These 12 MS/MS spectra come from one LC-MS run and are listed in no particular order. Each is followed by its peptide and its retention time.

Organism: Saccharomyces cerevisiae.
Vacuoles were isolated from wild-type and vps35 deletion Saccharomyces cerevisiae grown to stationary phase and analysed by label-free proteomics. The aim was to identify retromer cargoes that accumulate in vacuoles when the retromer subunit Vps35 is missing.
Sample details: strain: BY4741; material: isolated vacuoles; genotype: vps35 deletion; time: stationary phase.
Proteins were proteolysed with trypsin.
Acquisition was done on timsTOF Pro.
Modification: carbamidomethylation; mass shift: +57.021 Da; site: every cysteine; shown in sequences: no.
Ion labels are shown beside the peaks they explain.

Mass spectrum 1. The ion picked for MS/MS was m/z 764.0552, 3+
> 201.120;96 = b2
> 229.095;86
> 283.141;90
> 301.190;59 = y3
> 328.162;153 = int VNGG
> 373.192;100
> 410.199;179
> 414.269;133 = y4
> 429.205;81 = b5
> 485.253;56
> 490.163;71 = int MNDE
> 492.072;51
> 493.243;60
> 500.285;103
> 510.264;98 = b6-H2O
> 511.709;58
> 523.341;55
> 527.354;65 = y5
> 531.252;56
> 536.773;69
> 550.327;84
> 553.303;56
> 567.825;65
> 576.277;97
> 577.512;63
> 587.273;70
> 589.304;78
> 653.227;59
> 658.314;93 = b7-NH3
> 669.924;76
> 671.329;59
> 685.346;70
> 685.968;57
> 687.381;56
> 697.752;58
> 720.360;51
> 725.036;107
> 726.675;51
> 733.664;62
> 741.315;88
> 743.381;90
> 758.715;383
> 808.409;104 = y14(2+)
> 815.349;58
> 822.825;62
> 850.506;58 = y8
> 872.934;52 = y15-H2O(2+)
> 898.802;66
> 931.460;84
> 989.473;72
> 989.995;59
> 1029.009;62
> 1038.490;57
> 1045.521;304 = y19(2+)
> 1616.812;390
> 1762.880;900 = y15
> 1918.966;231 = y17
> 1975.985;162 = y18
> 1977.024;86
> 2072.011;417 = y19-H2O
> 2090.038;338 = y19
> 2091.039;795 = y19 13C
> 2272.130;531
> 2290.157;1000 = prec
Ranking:
#1 TVNGGVFMNDEYLSHVILPGK (very strong, 99%)
Recorded at 21.7 min

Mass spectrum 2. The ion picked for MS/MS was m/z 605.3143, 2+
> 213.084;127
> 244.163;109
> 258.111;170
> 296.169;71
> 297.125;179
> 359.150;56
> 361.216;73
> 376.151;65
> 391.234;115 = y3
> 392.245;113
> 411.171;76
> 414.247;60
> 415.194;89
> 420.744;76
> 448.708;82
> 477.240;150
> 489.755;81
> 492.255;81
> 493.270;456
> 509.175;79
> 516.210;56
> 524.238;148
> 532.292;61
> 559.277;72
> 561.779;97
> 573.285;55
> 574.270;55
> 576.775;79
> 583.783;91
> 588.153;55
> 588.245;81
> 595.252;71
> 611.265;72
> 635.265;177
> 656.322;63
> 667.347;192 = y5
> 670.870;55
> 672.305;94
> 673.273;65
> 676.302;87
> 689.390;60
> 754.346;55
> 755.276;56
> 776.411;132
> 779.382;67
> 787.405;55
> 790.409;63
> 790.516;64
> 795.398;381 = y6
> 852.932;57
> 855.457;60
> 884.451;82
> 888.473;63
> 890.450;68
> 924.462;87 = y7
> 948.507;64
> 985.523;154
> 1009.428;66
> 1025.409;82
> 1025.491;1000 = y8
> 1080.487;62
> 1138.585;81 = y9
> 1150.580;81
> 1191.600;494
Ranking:
#1 AITEQEFMIK (very strong, 99%)
Recorded at 16.6 min

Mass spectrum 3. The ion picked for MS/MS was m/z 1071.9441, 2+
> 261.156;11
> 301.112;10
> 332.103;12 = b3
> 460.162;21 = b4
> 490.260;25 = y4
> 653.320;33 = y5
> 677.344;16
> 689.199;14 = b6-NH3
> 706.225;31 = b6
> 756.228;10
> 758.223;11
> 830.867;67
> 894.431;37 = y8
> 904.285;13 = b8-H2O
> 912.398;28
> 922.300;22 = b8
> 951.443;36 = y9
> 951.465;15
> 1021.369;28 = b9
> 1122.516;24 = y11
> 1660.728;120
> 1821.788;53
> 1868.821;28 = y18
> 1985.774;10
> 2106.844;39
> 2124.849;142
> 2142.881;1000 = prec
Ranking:
#1 CNGQDMSEVGNGPGSYDISR (very strong, 99%)
Recorded at 12.5 min

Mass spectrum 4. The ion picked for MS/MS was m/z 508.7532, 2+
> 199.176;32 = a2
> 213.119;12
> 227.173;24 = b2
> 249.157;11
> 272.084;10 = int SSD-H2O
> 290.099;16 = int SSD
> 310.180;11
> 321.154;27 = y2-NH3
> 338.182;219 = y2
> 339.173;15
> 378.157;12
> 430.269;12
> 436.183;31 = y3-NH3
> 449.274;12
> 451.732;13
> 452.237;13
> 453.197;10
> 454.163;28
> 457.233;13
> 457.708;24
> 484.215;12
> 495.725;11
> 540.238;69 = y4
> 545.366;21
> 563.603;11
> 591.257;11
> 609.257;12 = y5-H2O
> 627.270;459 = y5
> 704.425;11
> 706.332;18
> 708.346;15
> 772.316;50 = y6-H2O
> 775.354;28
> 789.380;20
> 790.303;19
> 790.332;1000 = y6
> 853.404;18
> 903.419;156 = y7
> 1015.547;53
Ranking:
#1 LLYSSDYR (very strong, 99%)
Recorded at 12.1 min

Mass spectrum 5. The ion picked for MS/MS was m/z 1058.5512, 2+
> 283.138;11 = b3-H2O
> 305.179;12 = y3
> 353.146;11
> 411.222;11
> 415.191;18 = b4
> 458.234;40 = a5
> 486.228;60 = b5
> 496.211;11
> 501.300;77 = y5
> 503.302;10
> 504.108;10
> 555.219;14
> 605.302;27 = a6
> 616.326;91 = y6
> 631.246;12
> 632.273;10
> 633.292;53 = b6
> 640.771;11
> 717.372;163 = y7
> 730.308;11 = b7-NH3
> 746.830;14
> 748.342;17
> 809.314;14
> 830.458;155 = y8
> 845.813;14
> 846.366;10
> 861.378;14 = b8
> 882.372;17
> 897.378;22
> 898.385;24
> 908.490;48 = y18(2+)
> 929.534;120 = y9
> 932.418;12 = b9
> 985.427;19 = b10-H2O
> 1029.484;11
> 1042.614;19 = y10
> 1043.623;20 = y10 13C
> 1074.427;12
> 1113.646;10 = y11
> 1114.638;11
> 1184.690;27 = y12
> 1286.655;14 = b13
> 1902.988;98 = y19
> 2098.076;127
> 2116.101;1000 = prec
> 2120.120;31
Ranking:
#1 NVSNAFNNAAAIVITDPVTGK (very strong, 99%)
Recorded at 20.9 min

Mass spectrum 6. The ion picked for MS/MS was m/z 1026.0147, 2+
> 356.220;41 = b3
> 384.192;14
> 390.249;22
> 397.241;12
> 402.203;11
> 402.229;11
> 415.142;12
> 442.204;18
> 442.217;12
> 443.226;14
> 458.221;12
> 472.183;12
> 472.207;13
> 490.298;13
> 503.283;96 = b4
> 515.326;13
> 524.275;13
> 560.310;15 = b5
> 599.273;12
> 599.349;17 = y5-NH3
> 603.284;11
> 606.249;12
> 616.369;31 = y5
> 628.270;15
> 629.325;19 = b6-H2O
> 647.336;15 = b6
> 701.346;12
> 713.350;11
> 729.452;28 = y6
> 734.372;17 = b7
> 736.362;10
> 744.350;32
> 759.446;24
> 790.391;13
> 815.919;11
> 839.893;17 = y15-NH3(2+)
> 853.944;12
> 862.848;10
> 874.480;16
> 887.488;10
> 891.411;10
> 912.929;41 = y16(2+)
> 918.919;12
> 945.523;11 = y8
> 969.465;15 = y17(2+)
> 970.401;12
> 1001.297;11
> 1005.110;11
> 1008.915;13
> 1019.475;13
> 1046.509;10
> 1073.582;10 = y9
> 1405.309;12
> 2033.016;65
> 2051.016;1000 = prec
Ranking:
#1 LLEFGSSEDQESILNELK (very strong, 99%)
Recorded at 22.4 min

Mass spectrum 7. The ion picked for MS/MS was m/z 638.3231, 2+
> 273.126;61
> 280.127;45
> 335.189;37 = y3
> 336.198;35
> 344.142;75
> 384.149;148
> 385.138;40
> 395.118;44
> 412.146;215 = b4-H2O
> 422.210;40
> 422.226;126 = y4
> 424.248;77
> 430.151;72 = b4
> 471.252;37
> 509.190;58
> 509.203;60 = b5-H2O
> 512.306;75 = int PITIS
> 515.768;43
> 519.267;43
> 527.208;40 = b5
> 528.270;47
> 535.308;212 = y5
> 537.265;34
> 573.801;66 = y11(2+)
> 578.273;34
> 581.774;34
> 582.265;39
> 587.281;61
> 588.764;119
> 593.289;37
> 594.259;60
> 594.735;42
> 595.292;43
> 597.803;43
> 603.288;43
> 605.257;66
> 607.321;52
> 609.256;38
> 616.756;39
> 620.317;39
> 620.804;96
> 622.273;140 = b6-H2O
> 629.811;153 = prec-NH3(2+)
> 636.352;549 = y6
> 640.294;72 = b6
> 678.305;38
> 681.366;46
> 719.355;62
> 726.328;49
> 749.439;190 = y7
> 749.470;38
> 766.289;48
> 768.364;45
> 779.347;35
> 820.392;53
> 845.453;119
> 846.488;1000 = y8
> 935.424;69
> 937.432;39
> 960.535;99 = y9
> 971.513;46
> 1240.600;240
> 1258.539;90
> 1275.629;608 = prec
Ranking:
#1 EGENPITISSTK (very strong, 99%)
Recorded at 11.9 min

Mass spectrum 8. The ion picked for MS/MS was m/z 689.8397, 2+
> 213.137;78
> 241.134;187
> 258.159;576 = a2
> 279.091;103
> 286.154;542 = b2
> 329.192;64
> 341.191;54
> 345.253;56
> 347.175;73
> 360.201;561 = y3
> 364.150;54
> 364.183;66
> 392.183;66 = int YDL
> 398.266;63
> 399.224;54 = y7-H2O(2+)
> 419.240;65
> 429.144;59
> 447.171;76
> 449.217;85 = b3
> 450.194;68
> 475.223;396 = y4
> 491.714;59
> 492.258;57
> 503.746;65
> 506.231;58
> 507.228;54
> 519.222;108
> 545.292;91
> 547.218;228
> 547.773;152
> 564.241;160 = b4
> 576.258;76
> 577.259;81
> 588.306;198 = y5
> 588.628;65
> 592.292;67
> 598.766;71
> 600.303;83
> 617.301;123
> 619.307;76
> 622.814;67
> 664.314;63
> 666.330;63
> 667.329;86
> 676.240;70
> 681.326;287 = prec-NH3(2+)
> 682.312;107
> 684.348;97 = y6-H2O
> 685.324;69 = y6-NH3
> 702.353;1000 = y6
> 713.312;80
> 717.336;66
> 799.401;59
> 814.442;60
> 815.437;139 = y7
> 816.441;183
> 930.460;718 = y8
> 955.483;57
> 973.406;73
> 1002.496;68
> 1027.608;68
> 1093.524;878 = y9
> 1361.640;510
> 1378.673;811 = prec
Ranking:
#1 WVYDLNLDGQR (very strong, 99%)
Recorded at 18.9 min

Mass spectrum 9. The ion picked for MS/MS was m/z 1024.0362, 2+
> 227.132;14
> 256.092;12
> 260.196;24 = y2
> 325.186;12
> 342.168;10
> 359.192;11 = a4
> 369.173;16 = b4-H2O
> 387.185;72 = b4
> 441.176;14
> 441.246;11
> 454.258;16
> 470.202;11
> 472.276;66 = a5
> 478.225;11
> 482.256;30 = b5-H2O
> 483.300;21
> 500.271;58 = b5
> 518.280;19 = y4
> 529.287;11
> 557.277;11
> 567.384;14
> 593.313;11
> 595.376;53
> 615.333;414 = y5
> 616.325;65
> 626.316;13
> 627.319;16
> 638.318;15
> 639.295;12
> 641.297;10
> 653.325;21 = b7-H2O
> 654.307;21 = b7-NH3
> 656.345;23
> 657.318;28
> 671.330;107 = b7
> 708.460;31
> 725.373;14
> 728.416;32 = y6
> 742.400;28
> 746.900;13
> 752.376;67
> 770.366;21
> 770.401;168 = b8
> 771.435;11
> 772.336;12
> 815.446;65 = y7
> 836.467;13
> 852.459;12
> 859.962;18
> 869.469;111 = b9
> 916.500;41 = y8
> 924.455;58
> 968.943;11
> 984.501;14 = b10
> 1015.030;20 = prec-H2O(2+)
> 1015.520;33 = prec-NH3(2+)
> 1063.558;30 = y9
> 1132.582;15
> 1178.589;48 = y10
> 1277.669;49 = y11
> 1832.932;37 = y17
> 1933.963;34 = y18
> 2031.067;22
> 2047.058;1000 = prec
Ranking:
#1 ITDGLGNVVDFTSLPEELK (very strong, 99%)
Recorded at 23.9 min

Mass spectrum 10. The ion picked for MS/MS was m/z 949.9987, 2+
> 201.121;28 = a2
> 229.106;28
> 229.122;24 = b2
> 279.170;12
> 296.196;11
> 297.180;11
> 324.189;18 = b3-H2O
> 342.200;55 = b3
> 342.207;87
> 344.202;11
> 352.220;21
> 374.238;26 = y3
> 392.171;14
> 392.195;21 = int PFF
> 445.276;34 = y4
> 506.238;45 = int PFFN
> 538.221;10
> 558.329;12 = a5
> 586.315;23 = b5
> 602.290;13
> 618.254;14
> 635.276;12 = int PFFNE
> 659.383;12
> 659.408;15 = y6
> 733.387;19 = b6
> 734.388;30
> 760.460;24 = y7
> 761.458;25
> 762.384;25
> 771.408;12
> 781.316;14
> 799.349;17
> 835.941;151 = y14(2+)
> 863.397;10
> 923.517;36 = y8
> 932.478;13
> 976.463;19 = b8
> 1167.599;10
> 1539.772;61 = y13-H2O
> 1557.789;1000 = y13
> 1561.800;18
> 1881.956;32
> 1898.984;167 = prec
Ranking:
#1 DLLPFFNEYTTIANLK (very strong, 99%)
Recorded at 27.7 min

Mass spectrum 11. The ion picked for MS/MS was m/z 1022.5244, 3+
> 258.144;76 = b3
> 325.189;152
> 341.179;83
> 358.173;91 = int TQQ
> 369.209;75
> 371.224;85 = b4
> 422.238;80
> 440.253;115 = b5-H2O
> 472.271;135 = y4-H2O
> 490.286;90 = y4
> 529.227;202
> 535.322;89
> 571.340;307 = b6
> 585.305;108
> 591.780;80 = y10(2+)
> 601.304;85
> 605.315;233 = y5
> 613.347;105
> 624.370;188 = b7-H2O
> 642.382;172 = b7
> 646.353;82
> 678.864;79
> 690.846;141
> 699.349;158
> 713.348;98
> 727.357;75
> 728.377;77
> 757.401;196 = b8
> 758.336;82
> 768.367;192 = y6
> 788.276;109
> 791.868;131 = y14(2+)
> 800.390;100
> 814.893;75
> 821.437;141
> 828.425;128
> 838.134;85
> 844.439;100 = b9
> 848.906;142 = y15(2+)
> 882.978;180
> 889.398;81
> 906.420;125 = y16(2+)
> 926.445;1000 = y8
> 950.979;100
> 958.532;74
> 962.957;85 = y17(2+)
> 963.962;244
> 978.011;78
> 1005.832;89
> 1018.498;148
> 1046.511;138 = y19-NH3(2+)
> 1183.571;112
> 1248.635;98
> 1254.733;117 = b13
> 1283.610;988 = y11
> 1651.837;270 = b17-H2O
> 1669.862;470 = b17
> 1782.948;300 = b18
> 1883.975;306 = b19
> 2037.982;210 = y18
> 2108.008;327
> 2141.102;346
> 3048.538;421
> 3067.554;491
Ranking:
#1 VSALSIADSIALLDNGEITQQGTYDEITK (very strong, 99%)
Recorded at 25.7 min

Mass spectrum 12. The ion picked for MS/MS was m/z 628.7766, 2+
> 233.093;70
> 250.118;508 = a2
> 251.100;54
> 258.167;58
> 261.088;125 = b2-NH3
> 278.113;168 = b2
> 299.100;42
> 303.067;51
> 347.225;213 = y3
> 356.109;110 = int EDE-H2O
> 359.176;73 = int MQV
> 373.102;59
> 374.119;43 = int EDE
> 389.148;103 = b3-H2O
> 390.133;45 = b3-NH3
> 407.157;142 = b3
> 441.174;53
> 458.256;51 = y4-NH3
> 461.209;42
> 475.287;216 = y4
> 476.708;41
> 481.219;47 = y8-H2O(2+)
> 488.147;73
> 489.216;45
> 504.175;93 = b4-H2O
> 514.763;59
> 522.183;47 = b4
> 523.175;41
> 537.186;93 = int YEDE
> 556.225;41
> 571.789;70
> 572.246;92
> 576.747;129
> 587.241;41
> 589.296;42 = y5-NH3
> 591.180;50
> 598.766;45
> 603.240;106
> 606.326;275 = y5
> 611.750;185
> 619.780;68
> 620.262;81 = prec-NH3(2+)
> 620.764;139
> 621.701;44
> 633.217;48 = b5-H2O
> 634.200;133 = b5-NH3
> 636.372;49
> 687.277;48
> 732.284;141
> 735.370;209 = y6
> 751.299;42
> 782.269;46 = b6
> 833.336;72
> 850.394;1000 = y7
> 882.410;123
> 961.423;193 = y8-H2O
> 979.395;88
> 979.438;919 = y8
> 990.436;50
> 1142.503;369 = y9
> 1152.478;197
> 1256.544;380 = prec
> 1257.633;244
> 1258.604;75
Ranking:
#1 NYEDEMQVTK (very strong, 99%)
Recorded at 10.6 min